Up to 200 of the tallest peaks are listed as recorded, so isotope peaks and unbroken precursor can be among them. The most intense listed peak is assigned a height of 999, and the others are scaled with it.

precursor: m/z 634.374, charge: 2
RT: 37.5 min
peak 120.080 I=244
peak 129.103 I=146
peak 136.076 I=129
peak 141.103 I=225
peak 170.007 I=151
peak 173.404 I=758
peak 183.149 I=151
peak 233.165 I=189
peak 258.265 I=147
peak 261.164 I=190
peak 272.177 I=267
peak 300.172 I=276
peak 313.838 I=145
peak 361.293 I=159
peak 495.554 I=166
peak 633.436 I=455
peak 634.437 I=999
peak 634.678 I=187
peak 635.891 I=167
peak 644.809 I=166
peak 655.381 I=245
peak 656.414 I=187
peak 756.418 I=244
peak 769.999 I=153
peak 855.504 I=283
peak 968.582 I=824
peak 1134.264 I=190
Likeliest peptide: IWLVTPNLPSK (probable)
PTMs: none
Chemical formula: C61H98N14O15
Calculated monoisotopic mass: 1266.7336 Da
Bonds covered: 3 of 10
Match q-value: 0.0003
Protein: Serine--tRNA ligase (serS, A0A0D8FR43)
Taxon: Ferrimicrobium acidiphilum
Precursor neutral mass: 1266.733 Da
Peptide ends: one end was not made by the enzyme
Interpreted peaks:
- 129.103: y1-H2O
- 272.177: a2
- 300.172: b2
- 655.381: y6
- 855.504: y8
- 968.582: y9

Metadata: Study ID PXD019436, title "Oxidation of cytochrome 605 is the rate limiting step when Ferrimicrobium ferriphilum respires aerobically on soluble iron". The biological source of the sample is Ferrimicrobium acidiphilum DSM 19497. The study asks which respiratory proteins let the acidophilic actinobacterium Ferrimicrobium acidiphilum oxidise extracellular ferrous iron, combining in situ absorbance kinetics on intact cells with genomic and proteomic analysis. For the proteome, a single cell pellet was digested and fractionated offline into 12 fractions, each analysed by LC-MS/MS. Recorded for this sample: strain: DSM 19497; material: cells. Digestion enzyme: trypsin. Precursors were fragmented using HCD; instrument: Orbitrap Fusion.